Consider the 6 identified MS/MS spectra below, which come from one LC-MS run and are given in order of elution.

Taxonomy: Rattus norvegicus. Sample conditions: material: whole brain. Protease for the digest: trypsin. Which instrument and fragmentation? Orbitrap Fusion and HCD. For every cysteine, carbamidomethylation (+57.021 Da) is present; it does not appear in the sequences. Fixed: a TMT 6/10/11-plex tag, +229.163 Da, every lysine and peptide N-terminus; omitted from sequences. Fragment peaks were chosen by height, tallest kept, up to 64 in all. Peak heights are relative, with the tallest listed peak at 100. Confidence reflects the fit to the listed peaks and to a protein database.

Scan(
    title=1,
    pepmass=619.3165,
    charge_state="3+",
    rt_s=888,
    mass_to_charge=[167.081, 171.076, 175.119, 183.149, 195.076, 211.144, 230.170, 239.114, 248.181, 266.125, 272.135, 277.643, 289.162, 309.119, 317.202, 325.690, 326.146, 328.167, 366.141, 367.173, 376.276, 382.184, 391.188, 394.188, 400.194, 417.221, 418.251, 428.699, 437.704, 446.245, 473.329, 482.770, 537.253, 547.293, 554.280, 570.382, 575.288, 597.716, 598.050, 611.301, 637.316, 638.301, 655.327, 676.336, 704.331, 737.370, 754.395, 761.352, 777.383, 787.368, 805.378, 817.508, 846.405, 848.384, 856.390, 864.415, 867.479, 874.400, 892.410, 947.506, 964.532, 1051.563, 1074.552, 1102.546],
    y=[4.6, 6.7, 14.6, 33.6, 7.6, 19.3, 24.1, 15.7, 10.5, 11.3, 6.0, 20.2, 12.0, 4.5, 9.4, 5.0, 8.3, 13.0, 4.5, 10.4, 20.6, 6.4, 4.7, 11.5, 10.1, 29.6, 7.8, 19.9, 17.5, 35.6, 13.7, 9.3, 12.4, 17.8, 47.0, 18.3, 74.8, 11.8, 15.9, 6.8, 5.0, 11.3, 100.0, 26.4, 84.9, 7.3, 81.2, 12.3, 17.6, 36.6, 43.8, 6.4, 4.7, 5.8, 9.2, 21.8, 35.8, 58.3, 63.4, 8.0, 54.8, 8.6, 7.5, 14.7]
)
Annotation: 655.327 y5, 704.331 b4, 754.395 y6, 575.288 b3, 892.410 b6, 874.400 b6-H2O, 964.532 y8, 554.280 y4, 805.378 b5, 787.368 b5-H2O, 867.479 y7, 446.245 b2, 183.149 PL-CO internal, 417.221 y3, 676.336 a4, 230.170 tag ion, 864.415 a6, 277.643 y4++, 211.144 PL internal, 547.293 a3, 777.383 a5, 239.114 TH internal, 1102.546 b8, 175.119 y1, 328.167 y5++, 537.253 y4-NH3, 289.162 y2, 266.125 HQ internal, 638.301 y5-NH3, 367.173 THQ internal, 400.194 y3-NH3, 317.202 b1, 482.770 y8++, 1051.563 y9, 947.506 y8-NH3, 418.251 a2, 1074.552 a8, 737.370 y6-NH3, 272.135 y2-NH3, 637.316 y5-H2O
Peptide: SEEETSPLVTHQNR (prob. 0.99)
Formula: C74[13C]4H127N22[15N]O29; Calculated monoisotopic mass: 1854.9275 Da; Mass error: +0.1 ppm; Cleavages seen: 13 of 13; Taxon: Rattus norvegicus; Precursor neutral mass: 1854.928 Da

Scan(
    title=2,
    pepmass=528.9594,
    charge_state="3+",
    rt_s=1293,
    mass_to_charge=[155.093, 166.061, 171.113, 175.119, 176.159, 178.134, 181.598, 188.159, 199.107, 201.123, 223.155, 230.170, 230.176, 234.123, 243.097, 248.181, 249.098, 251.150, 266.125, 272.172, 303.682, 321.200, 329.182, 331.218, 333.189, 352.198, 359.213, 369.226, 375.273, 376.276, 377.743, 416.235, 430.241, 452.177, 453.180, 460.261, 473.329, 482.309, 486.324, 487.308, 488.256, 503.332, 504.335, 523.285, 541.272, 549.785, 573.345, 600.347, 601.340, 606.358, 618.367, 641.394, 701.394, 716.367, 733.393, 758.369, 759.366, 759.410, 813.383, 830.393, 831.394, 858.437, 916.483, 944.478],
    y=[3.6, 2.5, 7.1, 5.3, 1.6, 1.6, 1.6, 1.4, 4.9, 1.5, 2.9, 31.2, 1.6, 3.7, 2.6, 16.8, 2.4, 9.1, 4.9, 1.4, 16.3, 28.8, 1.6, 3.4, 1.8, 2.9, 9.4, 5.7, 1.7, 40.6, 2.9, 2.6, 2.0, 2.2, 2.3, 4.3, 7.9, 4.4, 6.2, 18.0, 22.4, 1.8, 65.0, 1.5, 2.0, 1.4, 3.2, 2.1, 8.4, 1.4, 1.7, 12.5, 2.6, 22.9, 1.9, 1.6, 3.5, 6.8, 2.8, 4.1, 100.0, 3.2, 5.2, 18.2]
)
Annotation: 831.394 b5, 504.335 y2, 376.276 y1, 230.170 tag ion, 321.200 y3++, 716.367 b4, 488.256 b2, 944.478 b6, 487.308 y2-NH3, 641.394 y3, 359.213 b1, 251.150 LH internal, 601.340 b3, 486.324 y2-H2O, 369.226 y4-NH3++, 916.483 a6, 266.125 HQ internal, 460.261 a2, 331.218 a1, 573.345 a3, 377.743 y4++, 223.155 LH-CO internal, 813.383 b5-H2O, 541.272 b7++, 523.285 precursor-NH3+++
Peptide: EEIDDLHQK (prob. 0.99)
Formula: C63[13C]8H115N15[15N]2O23; Calculated monoisotopic mass: 1583.8561 Da; Mass error: +0.2 ppm; Cleavages seen: 8 of 8; Taxon: Rattus norvegicus; Precursor neutral mass: 1583.856 Da

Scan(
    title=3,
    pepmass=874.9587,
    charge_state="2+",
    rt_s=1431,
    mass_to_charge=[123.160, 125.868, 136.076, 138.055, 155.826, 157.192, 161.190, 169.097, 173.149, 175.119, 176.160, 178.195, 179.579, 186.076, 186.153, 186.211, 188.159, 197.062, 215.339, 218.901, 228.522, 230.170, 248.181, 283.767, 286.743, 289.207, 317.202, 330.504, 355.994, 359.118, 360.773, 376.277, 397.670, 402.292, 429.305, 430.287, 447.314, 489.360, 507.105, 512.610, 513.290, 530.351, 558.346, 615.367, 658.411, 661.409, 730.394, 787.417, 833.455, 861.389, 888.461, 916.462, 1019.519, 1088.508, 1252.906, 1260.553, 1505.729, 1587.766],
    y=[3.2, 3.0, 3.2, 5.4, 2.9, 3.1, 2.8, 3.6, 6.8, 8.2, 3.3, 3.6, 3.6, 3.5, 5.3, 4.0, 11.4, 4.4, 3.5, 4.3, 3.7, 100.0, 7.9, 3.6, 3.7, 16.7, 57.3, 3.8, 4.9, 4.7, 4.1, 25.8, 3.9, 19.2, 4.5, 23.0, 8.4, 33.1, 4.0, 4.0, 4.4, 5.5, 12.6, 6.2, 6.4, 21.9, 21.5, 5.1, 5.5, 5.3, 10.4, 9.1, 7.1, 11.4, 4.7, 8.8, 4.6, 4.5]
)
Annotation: 230.170 tag ion, 317.202 b1, 489.360 y2, 376.277 y1, 430.287 b2, 661.409 y4, 730.394 b5, 402.292 a2, 289.207 a1, 558.346 b3, 1088.508 b9, 888.461 a7, 916.462 b7, 1260.553 b11, 1019.519 y8, 615.367 b4, 530.351 a3, 833.455 y6, 787.417 b6, 359.118 GDGE internal
Peptide: SIQGDGEGDGDLK (prob. 0.99)
Formula: C67[13C]8H123N17[15N]2O28; Calculated monoisotopic mass: 1747.8994 Da; Mass error: +2.0 ppm; Cleavages seen: 10 of 12; Taxon: Rattus norvegicus; Precursor neutral mass: 1747.903 Da

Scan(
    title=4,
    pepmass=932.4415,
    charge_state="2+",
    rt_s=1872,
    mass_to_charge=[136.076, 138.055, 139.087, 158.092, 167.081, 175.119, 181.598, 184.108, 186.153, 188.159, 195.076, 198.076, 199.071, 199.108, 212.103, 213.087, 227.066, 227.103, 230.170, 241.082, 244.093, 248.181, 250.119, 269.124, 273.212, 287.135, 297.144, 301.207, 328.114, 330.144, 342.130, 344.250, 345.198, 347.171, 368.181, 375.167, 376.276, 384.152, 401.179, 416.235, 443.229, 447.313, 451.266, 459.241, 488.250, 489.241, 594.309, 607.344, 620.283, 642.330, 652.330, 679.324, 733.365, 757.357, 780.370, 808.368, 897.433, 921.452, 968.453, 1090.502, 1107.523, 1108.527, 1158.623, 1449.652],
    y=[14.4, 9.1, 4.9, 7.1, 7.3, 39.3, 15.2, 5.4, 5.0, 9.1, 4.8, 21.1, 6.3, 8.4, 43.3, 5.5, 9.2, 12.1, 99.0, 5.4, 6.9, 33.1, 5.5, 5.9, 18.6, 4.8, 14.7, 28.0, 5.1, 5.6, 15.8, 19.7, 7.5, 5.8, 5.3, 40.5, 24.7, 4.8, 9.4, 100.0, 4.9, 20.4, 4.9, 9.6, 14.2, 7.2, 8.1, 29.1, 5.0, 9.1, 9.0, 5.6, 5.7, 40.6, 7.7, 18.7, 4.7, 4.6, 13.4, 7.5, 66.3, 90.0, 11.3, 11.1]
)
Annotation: 416.235 b2, 230.170 tag ion, 1108.527 y9 isotope, 1107.523 y9, 757.357 b5, 375.167 PNY internal, 175.119 y1, 301.207 b1, 273.212 a1, 342.130 DPE internal, 136.076 immonium Y, 488.250 PNYL internal, 968.453 b7, 401.179 y3-NH3, 642.330 b4, 1090.502 y9-NH3, 489.241 y4, 158.092 y1-NH3, 733.365 y6, 620.283 y5, 287.135 y2-NH3
Peptide: ADPEDPNYLMANER (prob. 0.99)
Formula: C76[13C]4H123N20[15N]O28S; Calculated monoisotopic mass: 1862.8672 Da; Mass error: +0.7 ppm; Cleavages seen: 9 of 13; Precursor neutral mass: 1862.868 Da

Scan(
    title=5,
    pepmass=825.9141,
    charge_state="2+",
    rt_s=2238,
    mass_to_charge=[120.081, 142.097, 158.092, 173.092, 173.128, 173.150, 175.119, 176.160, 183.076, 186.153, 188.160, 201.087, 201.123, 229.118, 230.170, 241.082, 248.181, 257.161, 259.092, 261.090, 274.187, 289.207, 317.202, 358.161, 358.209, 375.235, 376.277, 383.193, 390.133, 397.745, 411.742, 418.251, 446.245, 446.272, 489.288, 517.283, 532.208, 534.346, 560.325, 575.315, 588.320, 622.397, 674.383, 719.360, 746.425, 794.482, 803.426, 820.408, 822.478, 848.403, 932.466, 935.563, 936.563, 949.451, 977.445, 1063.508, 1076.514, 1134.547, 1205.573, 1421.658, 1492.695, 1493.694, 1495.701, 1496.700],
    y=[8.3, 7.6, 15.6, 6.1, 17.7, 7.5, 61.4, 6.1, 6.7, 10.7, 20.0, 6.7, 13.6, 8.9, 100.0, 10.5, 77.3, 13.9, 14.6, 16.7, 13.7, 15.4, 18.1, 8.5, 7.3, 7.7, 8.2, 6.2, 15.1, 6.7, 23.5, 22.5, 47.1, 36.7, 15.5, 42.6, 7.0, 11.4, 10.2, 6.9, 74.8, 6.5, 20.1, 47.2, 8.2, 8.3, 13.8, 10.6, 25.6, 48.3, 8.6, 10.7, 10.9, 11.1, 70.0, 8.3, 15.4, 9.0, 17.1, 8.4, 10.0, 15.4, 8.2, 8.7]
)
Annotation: 230.170 tag ion, 588.320 b4, 977.445 b7, 175.119 y1, 848.403 b6, 719.360 b5, 446.245 b2, 517.283 b3, 446.272 y4, 418.251 a2, 674.383 y6, 317.202 b1, 173.128 TV-CO internal, 261.090 ME internal, 158.092 y1-NH3, 489.288 a3, 289.207 a1, 1076.514 b8, 390.133 MEE internal, 259.092 EE internal, 257.161 y2-NH3, 803.426 y7, 274.187 y2, 201.123 TV internal, 949.451 a7, 820.408 a6, 241.082 EE-H2O internal, 560.325 a4, 1134.547 y10, 229.118 EV internal, 932.466 y8, 358.161 EEV internal, 1063.508 y9, 375.235 y3, 358.209 y3-NH3, 575.315 y5, 201.087 EA internal, 183.076 EA-H2O internal, 173.092 AT internal
Peptide: SEAAMEEVEATVR (prob. 0.99)
Formula: C65[13C]4H116N17[15N]O26S; Calculated monoisotopic mass: 1649.8133 Da; Mass error: +0.2 ppm; Cleavages seen: 12 of 12; Taxon: Rattus norvegicus; Precursor neutral mass: 1649.814 Da

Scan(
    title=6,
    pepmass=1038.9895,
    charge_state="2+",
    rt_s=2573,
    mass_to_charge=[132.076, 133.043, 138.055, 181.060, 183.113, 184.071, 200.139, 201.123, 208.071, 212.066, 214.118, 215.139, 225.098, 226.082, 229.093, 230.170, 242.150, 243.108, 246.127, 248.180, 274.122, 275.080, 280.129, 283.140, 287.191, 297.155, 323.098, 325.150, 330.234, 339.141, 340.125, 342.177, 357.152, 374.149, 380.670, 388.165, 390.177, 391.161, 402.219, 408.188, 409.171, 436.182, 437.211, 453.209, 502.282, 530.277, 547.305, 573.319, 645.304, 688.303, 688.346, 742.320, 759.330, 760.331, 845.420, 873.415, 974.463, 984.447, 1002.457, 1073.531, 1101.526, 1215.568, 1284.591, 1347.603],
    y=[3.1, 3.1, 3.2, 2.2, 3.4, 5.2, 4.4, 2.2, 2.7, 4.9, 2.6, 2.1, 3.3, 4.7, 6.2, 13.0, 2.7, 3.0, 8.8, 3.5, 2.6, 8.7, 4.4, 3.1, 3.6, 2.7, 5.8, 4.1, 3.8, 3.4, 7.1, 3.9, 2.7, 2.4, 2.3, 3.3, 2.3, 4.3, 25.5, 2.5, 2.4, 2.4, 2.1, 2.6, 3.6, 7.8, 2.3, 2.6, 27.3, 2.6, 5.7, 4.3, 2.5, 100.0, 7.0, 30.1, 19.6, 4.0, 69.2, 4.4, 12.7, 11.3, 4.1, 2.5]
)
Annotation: 760.331 b5, 1002.457 b7, 873.415 b6, 645.304 b4, 402.219 b2, 974.463 a7, 230.170 tag ion, 1101.526 b8, 1215.568 b9, 246.127 CL-CO internal, 275.080 NC internal, 530.277 b3, 845.420 a6, 229.093 NN internal, 1073.531 a8, 742.320 b5-H2O, 984.447 b7-H2O, 342.177 NNL internal, 502.282 a3, 287.191 b1, 388.165 NCL internal, 133.043 immonium C(cam), 243.108 QN internal, 357.152 QNN internal, 242.150 LQ internal, 274.122 CL internal, 214.118 VN internal, 374.149 VNC internal, 215.139 y2-H2O
Peptide: GDQDDLEVNCLQNNLT (prob. 0.99)
Formula: C81[13C]4H138N23[15N]O34S; Calculated monoisotopic mass: 2075.9633 Da; Mass error: +0.6 ppm; Cleavages seen: 9 of 15; Taxon: Rattus norvegicus; Precursor neutral mass: 2075.964 Da